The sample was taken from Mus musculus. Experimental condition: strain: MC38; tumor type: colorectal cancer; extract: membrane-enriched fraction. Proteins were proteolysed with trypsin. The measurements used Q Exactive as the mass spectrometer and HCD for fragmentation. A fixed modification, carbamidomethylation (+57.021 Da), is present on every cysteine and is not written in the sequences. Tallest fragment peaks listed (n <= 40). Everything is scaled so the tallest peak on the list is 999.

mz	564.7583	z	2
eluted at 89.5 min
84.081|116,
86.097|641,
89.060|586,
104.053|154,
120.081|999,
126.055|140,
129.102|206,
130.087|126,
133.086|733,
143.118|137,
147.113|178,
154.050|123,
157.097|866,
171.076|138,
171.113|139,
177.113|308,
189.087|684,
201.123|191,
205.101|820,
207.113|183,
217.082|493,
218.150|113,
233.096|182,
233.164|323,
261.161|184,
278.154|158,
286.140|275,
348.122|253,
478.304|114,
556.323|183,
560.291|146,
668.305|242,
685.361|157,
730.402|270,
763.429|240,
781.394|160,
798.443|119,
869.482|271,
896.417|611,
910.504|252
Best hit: TMDIFNEMK
Estimated confidence: secure
Mods: none
Theoretical neutral mass: 1127.4991 Da
Precursor error: +2.6 ppm
Explained intensity: 40%
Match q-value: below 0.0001
Species: Mus musculus
Measured neutral mass: 1127.502 Da
Order not fixed by the main ion series: T1-M2, F5-E7
Fragment annotation:
K-NH3 immonium 84.081
L/I immonium 86.097
M immonium 104.053
F immonium 120.081
y1-H2O 129.102
y1-NH3 130.087
y1 147.113
a2 205.101
b2 233.096
y2 278.154
b3 348.122
y5 668.305
y6 781.394
y7 896.417